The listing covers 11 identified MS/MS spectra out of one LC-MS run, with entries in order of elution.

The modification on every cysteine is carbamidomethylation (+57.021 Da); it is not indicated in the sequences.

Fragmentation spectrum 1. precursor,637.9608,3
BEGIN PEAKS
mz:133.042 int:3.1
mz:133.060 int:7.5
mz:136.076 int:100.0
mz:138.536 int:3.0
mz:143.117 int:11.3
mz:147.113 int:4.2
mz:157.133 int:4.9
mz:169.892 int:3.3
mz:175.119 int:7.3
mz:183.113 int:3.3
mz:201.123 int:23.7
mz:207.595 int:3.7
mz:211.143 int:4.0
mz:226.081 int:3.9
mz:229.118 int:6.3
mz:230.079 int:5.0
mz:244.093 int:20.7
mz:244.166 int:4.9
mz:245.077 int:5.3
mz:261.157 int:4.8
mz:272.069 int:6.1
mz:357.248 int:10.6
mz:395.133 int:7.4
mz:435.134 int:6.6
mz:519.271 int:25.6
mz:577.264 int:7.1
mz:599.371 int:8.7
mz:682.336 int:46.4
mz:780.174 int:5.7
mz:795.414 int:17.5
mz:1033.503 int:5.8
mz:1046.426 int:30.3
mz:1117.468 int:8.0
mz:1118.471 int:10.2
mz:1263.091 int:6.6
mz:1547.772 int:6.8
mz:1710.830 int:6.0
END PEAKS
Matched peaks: [(175.119, "y1"), (519.271, "y4"), (682.336, "y5"), (795.414, "y6"), (1046.426, "b8"), (1117.468, "b9"), (133.042, "immonium C(cam)"), (136.076, "immonium Y"), (1118.471, "b9 M+1")]
Possible peptides:
* ERYFGYDDALYACLR 90%
Chemical formula: C86H122N22O26S | Monoisotopic mass: 1910.8621 Da | Error: -0.8 ppm | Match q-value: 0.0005 | Residues whose order the peaks leave open: E1-D8, A12-L14

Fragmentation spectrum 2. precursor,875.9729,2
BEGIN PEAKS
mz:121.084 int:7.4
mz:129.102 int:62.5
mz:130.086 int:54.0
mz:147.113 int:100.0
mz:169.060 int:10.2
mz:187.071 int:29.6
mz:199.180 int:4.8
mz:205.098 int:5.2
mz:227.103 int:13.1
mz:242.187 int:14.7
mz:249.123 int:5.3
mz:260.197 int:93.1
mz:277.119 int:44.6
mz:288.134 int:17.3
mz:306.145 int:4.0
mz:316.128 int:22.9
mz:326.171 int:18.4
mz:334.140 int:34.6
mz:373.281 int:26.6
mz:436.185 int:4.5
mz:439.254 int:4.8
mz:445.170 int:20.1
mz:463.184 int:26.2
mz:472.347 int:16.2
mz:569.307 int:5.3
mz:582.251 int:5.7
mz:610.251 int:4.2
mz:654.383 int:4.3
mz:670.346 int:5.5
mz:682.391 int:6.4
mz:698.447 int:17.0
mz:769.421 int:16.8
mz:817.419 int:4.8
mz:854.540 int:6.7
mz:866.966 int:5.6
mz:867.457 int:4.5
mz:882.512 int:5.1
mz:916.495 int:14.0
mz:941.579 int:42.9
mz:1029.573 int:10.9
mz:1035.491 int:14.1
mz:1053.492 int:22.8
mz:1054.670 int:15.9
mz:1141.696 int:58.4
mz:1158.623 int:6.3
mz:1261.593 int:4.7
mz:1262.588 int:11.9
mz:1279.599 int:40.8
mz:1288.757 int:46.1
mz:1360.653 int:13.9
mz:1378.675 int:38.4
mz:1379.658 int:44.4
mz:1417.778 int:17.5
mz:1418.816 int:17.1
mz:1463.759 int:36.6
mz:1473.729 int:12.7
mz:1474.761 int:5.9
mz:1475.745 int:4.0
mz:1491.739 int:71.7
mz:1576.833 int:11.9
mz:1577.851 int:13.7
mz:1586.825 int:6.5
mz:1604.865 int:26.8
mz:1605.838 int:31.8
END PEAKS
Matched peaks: [(147.113, "y1"), (260.197, "y2"), (373.281, "y3"), (472.347, "y4"), (698.447, "y6"), (854.540, "y7"), (941.579, "y8"), (1054.670, "y9"), (1141.696, "y10"), (1288.757, "y11"), (187.071, "b2"), (334.140, "b3"), (463.184, "b4"), (610.251, "b5"), (1053.492, "b9"), (1279.599, "b11"), (1378.675, "b12"), (1491.739, "b13"), (129.102, "y1-18"), (130.086, "y1-17"), (242.187, "y2-18"), (1604.865, "y14-17"), (169.060, "b2-18"), (316.128, "b3-18"), (445.170, "b4-18"), (1035.491, "b9-18"), (1261.593, "b11-18"), (1262.588, "b11-17"), (1360.653, "b12-18"), (1473.729, "b13-18"), (1586.825, "b14-18"), (306.145, "a3"), (1463.759, "a13"), (866.966, "p-18(2+)"), (867.457, "p-17(2+)"), (205.098, "int GF"), (227.103, "int PE"), (249.123, "int FE-28"), (277.119, "int FE"), (326.171, "int PEV"), (439.254, "int PEVI")]
Possible peptides:
* EGFEFSISRPEVIIK 99%
Chemical formula: C81H127N19O24 | Monoisotopic mass: 1749.9301 Da | Error: +0.6 ppm | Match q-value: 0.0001 | Residues whose order the peaks leave open: E1-G2, P10-E11

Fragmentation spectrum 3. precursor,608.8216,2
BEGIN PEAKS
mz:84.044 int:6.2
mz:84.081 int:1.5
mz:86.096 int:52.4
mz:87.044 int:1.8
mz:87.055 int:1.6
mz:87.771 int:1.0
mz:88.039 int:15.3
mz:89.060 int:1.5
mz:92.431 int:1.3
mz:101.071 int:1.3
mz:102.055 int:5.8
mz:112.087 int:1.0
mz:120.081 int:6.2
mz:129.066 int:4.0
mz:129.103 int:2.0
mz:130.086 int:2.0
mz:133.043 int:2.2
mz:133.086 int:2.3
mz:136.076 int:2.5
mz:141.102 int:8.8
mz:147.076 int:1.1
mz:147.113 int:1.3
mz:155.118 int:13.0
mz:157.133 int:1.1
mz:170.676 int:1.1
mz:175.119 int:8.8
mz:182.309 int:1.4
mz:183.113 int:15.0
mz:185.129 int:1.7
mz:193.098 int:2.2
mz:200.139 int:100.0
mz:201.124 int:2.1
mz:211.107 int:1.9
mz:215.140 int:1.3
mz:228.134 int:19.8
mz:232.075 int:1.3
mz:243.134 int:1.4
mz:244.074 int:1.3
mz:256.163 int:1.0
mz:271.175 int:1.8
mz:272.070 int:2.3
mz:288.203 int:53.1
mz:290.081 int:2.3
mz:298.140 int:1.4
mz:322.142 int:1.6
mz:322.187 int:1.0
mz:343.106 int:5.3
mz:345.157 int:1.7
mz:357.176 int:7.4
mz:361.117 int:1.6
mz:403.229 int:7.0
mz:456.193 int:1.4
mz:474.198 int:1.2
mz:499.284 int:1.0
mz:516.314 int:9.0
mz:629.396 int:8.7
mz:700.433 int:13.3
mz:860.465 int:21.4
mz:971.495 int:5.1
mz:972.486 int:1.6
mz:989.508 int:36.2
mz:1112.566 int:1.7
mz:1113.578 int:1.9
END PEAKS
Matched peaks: [(175.119, "y1"), (288.203, "y2"), (403.229, "y3"), (516.314, "y4"), (629.396, "y5"), (700.433, "y6"), (860.465, "y7"), (989.508, "y8"), (228.134, "b2"), (357.176, "b3"), (271.175, "y2-17"), (499.284, "y4-17"), (971.495, "y8-18"), (972.486, "y8-17"), (211.107, "b2-17"), (87.055, "a1"), (200.139, "a2"), (157.133, "int AL-28"), (185.129, "int AL"), (215.140, "int IE-28"), (232.075, "int CA"), (243.134, "int IE"), (272.070, "int EC-18"), (290.081, "int EC"), (343.106, "int ECA-18"), (345.157, "int CAL"), (361.117, "int ECA"), (474.198, "int IECA"), (84.044, "immonium E-18"), (86.096, "immonium L/I"), (88.039, "immonium D"), (102.055, "immonium E"), (112.087, "immonium R-17"), (133.043, "immonium C(cam)")]
Possible peptides:
* NIECALLDLR 99%
Chemical formula: C51H89N15O17S | Monoisotopic mass: 1215.6282 Da | Error: +0.4 ppm | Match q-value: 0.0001 | Residues whose order the peaks leave open: N1-I2

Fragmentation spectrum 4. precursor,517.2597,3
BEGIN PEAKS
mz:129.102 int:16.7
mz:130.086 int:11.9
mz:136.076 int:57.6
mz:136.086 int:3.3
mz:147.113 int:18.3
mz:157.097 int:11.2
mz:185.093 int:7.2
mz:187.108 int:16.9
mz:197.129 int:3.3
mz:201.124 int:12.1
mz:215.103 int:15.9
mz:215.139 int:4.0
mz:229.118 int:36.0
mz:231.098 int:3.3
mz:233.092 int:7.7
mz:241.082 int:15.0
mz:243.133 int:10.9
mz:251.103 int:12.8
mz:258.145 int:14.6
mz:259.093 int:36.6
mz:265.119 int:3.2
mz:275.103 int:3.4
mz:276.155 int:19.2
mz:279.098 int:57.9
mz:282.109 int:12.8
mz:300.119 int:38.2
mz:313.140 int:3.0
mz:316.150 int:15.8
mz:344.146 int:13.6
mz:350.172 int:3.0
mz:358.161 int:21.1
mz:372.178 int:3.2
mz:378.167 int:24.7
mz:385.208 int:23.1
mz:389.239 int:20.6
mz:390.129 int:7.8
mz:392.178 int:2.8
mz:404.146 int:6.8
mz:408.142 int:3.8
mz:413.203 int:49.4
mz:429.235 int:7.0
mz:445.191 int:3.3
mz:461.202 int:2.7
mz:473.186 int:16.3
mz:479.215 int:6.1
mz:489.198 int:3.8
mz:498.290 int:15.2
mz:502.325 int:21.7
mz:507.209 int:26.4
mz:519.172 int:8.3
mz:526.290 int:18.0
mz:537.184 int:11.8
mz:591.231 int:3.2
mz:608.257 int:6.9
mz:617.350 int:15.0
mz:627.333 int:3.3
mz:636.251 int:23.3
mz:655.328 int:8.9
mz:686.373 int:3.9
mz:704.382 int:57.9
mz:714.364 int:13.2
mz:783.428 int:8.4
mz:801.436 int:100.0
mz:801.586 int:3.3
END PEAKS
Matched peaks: [(147.113, "y1"), (276.155, "y2"), (389.239, "y3"), (502.325, "y4"), (617.350, "y5"), (704.382, "y6"), (801.436, "y7"), (279.098, "b2"), (378.167, "b3"), (507.209, "b4"), (636.251, "b5"), (129.102, "y1-18"), (130.086, "y1-17"), (258.145, "y2-18"), (686.373, "y6-18"), (783.428, "y7-18"), (627.333, "y11-18(2+)"), (489.198, "b4-18"), (251.103, "a2"), (350.172, "a3"), (479.215, "a4"), (608.257, "a5"), (157.097, "int PS-28"), (185.093, "int PS"), (187.108, "int DV-28"), (201.124, "int VE-28"), (215.103, "int DV"), (215.139, "int EI-28"), (229.118, "int VE"), (231.098, "int EE-28"), (241.082, "int EE-18"), (243.133, "int EI"), (259.093, "int EE"), (282.109, "int PSD-18"), (300.119, "int PSD"), (316.150, "int SDL"), (344.146, "int DVE"), (358.161, "int VEE"), (372.178, "int EEI"), (413.203, "int IPSD"), (429.235, "int SDLL"), (473.186, "int DVEE"), (526.290, "int PSDLL"), (655.328, "int PSDLLE"), (136.076, "immonium Y")]
Possible peptides:
* YDVEEIPSDLLEK 99%
Chemical formula: C69H108N14O26 | Monoisotopic mass: 1548.7559 Da | Error: +0.9 ppm | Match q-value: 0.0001 | Residues whose order the peaks leave open: Y1-D2

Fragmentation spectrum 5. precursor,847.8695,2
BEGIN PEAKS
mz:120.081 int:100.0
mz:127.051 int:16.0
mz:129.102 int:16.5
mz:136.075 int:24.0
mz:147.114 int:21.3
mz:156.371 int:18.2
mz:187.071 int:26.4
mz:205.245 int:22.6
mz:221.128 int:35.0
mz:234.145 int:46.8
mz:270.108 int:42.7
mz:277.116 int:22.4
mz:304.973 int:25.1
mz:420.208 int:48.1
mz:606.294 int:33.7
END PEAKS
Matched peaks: [(147.114, "y1"), (234.145, "y2"), (420.208, "y4"), (606.294, "y5"), (187.071, "b2"), (129.102, "y1-18"), (270.108, "b3-18"), (277.116, "int FE"), (120.081, "immonium F"), (136.075, "immonium Y")]
Possible peptides:
* ADTFEFTNYWADSK 90%
Chemical formula: C78H103N17O26 | Monoisotopic mass: 1693.7260 Da | Error: -0.9 ppm | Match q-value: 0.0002 | Residues whose order the peaks leave open: A1-D2, T3-Y9, A11-D12

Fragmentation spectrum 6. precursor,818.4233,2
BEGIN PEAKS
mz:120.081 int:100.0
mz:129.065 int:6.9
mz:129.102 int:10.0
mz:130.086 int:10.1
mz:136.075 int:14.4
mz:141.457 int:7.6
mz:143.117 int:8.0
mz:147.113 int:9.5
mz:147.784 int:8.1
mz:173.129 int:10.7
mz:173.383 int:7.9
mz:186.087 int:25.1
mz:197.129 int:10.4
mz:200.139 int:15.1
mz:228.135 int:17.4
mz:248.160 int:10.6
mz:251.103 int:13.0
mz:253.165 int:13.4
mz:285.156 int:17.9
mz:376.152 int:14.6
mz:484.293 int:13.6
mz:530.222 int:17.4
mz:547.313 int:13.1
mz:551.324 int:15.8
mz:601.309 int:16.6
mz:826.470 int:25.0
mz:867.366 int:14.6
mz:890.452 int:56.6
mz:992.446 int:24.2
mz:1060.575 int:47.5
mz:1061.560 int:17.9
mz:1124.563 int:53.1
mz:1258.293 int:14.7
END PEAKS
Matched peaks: [(147.113, "y1"), (248.160, "y2"), (547.313, "y5"), (890.452, "y8"), (1124.563, "y10"), (228.135, "b3"), (285.156, "b4"), (129.102, "y1-18"), (130.086, "y1-17"), (826.470, "y8-64"), (200.139, "a3"), (186.087, "int GQ"), (120.081, "immonium F")]
Possible peptides:
* GGIGQVSFPM[Oxidation]VADITK 90%
Chemical formula: C72H118N18O23S | Monoisotopic mass: 1634.8338 Da | Error: -1.1 ppm | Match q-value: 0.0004 | Residues whose order the peaks leave open: G1-I3, Q5-V6, S7-F8, P9-V11, A12-I14

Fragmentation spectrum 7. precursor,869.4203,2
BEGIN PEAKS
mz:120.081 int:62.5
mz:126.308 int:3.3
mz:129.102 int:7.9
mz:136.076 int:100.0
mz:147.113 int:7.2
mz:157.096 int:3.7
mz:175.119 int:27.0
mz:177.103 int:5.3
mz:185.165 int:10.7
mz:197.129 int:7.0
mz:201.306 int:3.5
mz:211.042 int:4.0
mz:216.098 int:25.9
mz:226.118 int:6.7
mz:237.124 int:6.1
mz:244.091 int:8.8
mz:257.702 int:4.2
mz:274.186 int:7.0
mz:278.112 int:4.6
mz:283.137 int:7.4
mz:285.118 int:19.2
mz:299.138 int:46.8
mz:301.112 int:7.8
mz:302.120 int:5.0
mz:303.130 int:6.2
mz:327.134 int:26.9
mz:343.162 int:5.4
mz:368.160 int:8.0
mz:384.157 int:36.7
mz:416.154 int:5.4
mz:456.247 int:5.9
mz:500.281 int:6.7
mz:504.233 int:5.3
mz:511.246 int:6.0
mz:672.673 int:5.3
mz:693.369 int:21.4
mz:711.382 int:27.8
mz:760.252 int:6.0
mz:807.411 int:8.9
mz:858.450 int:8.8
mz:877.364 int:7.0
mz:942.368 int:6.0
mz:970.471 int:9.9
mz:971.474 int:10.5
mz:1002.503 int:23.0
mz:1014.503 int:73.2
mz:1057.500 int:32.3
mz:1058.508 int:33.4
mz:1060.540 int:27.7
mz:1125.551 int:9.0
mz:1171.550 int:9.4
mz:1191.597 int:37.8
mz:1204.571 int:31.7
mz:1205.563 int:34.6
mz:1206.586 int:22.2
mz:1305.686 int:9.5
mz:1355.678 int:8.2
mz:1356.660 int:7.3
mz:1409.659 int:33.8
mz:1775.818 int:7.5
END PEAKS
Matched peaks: [(175.119, "y1"), (711.382, "y5"), (858.450, "y6"), (1060.540, "y8"), (1191.597, "y9"), (216.098, "b2"), (303.130, "b3"), (285.118, "b3-18"), (120.081, "immonium F"), (136.076, "immonium Y")]
Possible peptides:
* SQSMIMTTFPLYYR 99%
Chemical formula: C79H120N18O22S2 | Monoisotopic mass: 1736.8266 Da | Error: -0.3 ppm | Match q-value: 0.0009 | Residues whose order the peaks leave open: S1-Q2, M4-I5, P10-Y13

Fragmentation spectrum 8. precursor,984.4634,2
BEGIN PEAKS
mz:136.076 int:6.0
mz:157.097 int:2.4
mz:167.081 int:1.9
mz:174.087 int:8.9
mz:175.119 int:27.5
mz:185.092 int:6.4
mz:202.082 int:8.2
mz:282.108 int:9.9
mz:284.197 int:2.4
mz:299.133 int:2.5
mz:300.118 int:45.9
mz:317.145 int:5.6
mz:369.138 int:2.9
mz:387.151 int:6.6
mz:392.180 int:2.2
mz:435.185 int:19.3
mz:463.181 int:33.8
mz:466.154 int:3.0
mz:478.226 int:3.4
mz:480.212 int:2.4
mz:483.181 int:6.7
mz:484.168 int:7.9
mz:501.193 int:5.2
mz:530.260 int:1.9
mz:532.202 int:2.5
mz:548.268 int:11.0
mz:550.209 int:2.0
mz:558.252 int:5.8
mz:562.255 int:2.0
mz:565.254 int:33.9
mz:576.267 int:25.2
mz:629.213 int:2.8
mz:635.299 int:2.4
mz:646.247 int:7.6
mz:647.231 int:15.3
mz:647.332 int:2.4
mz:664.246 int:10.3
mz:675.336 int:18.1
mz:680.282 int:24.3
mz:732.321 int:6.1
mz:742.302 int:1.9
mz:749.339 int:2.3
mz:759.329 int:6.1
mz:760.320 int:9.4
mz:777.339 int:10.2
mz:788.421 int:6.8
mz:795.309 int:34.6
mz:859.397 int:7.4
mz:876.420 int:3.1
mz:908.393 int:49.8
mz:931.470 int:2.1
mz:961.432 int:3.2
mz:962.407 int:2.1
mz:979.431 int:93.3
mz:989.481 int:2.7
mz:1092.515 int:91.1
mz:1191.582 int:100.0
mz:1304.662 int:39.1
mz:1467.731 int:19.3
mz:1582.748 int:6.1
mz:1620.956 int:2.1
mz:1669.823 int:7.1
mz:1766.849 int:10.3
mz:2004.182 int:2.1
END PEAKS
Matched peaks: [(175.119, "y1"), (478.226, "y4"), (565.254, "y5"), (680.282, "y6"), (795.309, "y7"), (908.393, "y8"), (979.431, "y9"), (1092.515, "y10"), (1191.582, "y11"), (1304.662, "y12"), (1467.731, "y13"), (1582.748, "y14"), (1766.849, "y16"), (202.082, "b2"), (299.133, "b3"), (501.193, "b5"), (777.339, "b7"), (989.481, "b9"), (962.407, "y9-17"), (282.108, "b3-17"), (369.138, "b4-17"), (483.181, "b5-18"), (484.168, "b5-17"), (646.247, "b6-18"), (647.231, "b6-17"), (759.329, "b7-18"), (760.320, "b7-17"), (174.087, "a2"), (749.339, "a7"), (157.097, "int SP-28"), (167.081, "int SP-18"), (185.092, "int SP"), (284.197, "int VLA"), (300.118, "int PSD"), (387.151, "int SPSD"), (392.180, "int DYI"), (463.181, "int PSDY"), (576.267, "int PSDYI"), (675.336, "int PSDYIV"), (136.076, "immonium Y")]
Possible peptides:
* NSPSDYIVLAIDDSSTDR 99%
Chemical formula: C82H130N22O34 | Monoisotopic mass: 1966.9120 Da | Error: +0.1 ppm | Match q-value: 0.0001 | Residues whose order the peaks leave open: N1-S2, S15-D17

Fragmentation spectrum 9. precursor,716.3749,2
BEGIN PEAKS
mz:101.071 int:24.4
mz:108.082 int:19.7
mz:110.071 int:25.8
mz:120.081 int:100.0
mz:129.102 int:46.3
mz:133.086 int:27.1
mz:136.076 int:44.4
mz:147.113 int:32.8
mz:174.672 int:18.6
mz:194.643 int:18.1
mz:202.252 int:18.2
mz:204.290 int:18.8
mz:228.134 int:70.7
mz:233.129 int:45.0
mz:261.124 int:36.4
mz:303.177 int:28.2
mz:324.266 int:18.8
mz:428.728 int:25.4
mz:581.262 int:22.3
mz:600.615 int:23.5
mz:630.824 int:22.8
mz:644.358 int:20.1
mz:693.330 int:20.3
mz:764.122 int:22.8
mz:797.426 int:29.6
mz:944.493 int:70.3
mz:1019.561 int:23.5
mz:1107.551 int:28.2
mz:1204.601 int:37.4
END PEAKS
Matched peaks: [(303.177, "y2"), (797.426, "y6"), (944.493, "y7"), (1107.551, "y8"), (1204.601, "y9"), (228.134, "b2"), (101.071, "immonium Q"), (120.081, "immonium F"), (136.076, "immonium Y")]
Possible peptides:
* INPYFYAIFQR 99%
Chemical formula: C71H98N16O16 | Monoisotopic mass: 1430.7347 Da | Error: +0.4 ppm | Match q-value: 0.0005 | Residues whose order the peaks leave open: I1-N2, Y6-F9, Q10-R11

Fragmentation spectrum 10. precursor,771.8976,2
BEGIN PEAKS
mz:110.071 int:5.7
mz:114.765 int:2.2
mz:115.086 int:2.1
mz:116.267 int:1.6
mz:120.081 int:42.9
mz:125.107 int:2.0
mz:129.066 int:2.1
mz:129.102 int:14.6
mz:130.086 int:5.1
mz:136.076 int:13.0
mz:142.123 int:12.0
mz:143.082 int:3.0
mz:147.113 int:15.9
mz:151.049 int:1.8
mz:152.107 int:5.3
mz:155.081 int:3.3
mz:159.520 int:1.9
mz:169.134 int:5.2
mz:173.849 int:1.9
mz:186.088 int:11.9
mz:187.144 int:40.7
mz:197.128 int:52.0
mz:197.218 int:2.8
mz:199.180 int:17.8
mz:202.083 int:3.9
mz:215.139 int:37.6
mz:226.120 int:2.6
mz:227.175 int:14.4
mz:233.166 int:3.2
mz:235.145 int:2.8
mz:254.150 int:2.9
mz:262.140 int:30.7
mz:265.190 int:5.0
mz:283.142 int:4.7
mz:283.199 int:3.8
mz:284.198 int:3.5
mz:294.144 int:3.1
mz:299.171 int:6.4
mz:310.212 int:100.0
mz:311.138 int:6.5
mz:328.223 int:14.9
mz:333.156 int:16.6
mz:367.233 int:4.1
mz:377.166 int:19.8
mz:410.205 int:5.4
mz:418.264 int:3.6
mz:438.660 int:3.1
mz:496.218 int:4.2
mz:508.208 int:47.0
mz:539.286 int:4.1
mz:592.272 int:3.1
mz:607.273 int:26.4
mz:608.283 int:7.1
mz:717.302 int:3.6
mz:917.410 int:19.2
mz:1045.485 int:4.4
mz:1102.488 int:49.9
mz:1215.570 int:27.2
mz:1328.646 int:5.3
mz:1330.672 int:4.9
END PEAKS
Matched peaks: [(147.113, "y1"), (262.140, "y2"), (377.166, "y3"), (508.208, "y4"), (607.273, "y5"), (917.410, "y7"), (1102.488, "y9"), (1215.570, "y10"), (608.283, "y10(2+)"), (1328.646, "y11"), (215.139, "b2"), (328.223, "b3"), (129.102, "y1-18"), (130.086, "y1-17"), (197.128, "b2-18"), (310.212, "b3-18"), (187.144, "a2"), (186.088, "int GQ"), (199.180, "int LL-28"), (227.175, "int LL"), (283.142, "int FY-28"), (284.198, "int LLG"), (299.171, "int LGQ"), (311.138, "int FY"), (333.156, "int GQF"), (410.205, "int FYV"), (496.218, "int GQFY"), (120.081, "immonium F"), (136.076, "immonium Y")]
Possible peptides:
* LTLLGQFYVMDDK 99%
Chemical formula: C71H111N15O21S | Monoisotopic mass: 1541.7800 Da | Error: +0.4 ppm | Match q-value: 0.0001 | Residues whose order the peaks leave open: L1-T2, G5-Q6, F7-Y8

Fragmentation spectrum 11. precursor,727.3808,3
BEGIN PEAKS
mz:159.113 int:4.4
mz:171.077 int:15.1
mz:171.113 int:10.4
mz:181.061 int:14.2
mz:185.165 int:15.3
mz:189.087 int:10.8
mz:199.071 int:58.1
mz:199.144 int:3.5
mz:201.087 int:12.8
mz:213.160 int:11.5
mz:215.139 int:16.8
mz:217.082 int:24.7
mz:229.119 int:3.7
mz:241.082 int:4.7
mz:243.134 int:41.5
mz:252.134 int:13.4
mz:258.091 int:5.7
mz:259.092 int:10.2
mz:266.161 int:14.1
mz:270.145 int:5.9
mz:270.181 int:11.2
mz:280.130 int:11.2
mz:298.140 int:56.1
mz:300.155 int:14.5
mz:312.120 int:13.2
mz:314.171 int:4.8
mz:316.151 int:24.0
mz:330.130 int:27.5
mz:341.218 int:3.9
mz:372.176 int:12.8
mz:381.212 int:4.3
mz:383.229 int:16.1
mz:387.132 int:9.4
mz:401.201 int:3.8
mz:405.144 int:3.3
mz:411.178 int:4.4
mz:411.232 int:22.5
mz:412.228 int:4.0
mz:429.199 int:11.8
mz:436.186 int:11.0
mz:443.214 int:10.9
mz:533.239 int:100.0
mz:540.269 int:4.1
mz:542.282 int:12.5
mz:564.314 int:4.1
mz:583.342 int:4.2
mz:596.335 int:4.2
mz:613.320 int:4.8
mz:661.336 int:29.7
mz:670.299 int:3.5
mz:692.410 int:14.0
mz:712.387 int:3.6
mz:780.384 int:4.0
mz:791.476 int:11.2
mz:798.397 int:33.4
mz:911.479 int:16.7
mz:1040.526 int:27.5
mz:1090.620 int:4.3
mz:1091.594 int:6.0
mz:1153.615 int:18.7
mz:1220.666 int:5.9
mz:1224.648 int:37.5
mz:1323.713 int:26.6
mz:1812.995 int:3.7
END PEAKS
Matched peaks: [(436.186, "y3"), (533.239, "y4"), (661.336, "y5"), (798.397, "y6"), (911.479, "y7"), (1040.526, "y8"), (1153.615, "y9"), (1224.648, "y10"), (1323.713, "y11"), (217.082, "b2"), (316.151, "b3"), (780.384, "y6-18"), (199.071, "b2-18"), (298.140, "b3-18"), (411.232, "b4-18"), (540.269, "b5-18"), (189.087, "a2"), (171.113, "int AV"), (185.165, "int VL-28"), (199.144, "int VV"), (201.087, "int EA"), (213.160, "int VL"), (215.139, "int LE-28"), (241.082, "int EE-18"), (243.134, "int LE"), (258.091, "int PC"), (259.092, "int EE"), (266.161, "int HK"), (270.181, "int AVV"), (300.155, "int EAV"), (312.120, "int EEA-18"), (314.171, "int ALE"), (330.130, "int EEA"), (341.218, "int AVVA"), (372.176, "int LEE"), (387.132, "int PCE"), (429.199, "int EEAV"), (443.214, "int LEEA")]
Possible peptides:
* ESVLEEAVVALELHKPCEK 99%
Chemical formula: C95H158N24O32S | Monoisotopic mass: 2179.1195 Da | Error: +0.5 ppm | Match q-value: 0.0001 | Residues whose order the peaks leave open: E1-S2, L4-V8, C17-K19

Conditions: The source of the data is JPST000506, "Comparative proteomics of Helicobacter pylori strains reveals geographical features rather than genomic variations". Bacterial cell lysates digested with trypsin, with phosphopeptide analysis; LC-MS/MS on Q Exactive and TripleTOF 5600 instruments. Sample details: organism: Helicobacter pylori. The digestion used trypsin.